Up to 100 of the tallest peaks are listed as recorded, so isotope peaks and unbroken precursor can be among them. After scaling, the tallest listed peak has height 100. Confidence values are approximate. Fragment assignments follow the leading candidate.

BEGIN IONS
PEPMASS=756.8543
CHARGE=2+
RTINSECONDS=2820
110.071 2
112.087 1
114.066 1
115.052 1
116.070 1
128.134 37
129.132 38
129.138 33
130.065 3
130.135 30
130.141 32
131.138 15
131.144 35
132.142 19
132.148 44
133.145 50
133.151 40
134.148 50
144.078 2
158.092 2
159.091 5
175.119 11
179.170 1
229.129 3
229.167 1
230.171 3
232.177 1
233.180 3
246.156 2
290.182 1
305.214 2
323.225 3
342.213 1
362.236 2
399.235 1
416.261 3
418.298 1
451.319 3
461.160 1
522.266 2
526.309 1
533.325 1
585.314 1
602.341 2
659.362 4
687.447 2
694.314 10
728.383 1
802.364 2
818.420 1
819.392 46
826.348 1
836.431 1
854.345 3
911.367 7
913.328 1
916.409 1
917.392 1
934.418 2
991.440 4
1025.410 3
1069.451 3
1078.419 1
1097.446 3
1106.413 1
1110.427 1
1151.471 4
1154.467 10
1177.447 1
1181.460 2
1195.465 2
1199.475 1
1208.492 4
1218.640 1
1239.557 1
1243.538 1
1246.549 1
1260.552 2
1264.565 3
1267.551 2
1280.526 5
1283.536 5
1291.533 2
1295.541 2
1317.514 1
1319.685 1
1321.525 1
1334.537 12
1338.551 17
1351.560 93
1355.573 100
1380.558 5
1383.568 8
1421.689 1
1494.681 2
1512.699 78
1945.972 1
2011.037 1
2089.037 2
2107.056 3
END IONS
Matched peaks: 175.119 (y1+) | 246.156 (y2+) | 416.261 (y4+) | 602.341 (y5+) | 659.362 (y6+) | 819.392 (y7+) | 934.418 (y8+) | 991.440 (y9+) | 1151.471 (y10+) | 362.236 (b1+) | 522.266 (b2+) | 694.314 (b4+) | 854.345 (b5+) | 911.367 (b6+) | 1097.446 (b7+) | 1154.467 (b8+) | 1267.551 (b9+) | 158.092 (y1-NH3+) | 229.129 (y2-NH3+) | 342.213 (y3-NH3+) | 399.235 (y4-NH3+) | 585.314 (y5-NH3+) | 802.364 (y7-NH3+) | 916.409 (y8-H2O+) | 917.392 (y8-NH3+) | 826.348 (a5+) | 1069.451 (a7+) | 1239.557 (a9+) | 1512.699 (precursor+) | 461.160 (internal-C[+57.0215]GWG) | 112.087 (immonium R-NH3) | 159.091 (immonium W) | 305.214 (cleaved tag) | 128.134 (tag reporter) | 129.132 (tag reporter) | 129.138 (tag reporter) | 130.135 (tag reporter) | 130.141 (tag reporter) | 131.138 (tag reporter) | 131.144 (tag reporter) | 132.142 (tag reporter) | 132.148 (tag reporter) | 133.145 (tag reporter) | 133.151 (tag reporter) | 134.148 (tag reporter)
Peptide candidates: {"[+304.2071]-GC[+57.0215]GDC[+57.0215]GWGLAR": 0.99}
Theoretical neutral mass: 1511.6934 Da
Matched intensity: 66%
Cleavages seen: 10 of 10
Source protein: Growth differentiation factor 1 (Cers1, Q1HL14)
Protein positions: 36-46
Species: Rattus norvegicus
Precursor neutral mass: 1511.694 Da

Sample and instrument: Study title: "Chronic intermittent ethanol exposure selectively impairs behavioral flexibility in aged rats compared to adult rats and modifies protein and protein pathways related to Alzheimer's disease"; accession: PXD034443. Sample: Rattus norvegicus. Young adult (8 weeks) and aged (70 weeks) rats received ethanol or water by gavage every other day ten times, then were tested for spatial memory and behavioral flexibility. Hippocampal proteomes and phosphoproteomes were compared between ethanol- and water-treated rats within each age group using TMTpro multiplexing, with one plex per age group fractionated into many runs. Experimental condition: material: hippocampus; time: aged (70 weeks old at start); tmt mix: ethanol gavage and water gavage rats; fraction: 23. The peptides result from digestion with trypsin. Tandem mass spectra were obtained on Q Exactive HF.